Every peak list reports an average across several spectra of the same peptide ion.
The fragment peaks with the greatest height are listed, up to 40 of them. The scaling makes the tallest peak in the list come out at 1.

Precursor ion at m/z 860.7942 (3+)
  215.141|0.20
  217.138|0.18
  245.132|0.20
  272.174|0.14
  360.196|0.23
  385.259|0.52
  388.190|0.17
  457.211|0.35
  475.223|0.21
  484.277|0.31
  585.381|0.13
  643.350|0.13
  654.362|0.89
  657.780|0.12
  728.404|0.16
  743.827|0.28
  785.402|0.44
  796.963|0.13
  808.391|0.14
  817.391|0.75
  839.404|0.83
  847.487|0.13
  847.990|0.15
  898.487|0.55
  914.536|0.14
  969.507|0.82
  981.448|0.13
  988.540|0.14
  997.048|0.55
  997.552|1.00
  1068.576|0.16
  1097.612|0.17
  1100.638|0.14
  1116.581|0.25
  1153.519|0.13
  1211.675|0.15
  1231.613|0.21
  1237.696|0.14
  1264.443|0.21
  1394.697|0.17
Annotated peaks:
m/z 272.17: y2
m/z 360.20: a3
m/z 388.19: b3
m/z 457.21: b4-H2O
m/z 475.22: b4
m/z 796.96: y14^2+
m/z 847.49: y15^2+
m/z 847.99: y15^2+ isotope
m/z 914.54: y8
m/z 988.54: y18-NH3^2+
m/z 997.05: y18^2+
m/z 997.55: y18^2+ isotope
m/z 1100.64: y10
m/z 1237.70: y11
Best hit: Q(-17.03)YLSIGNQTILEHSVHALLAHPR
Conf.: 90%
Modified residues: cyclisation to pyroglutamate on Q1; Formula: C116H182N34O33; Calculated monoisotopic mass: 2579.3609 Da; Explained intensity: 31%; Bond coverage: 9 of 22; Source protein: 2-C-methyl-D-erythritol 4-phosphate cytidylyltransferase (ispD, Q46893); Position in protein: 28-50; Order not shown by the fragments: Q1-L3, G6-Q8, I10-E12, S14-V15, H16-H21, P22-R23

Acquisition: Sampled organism(s): Escherichia coli. Frag. method: HCD.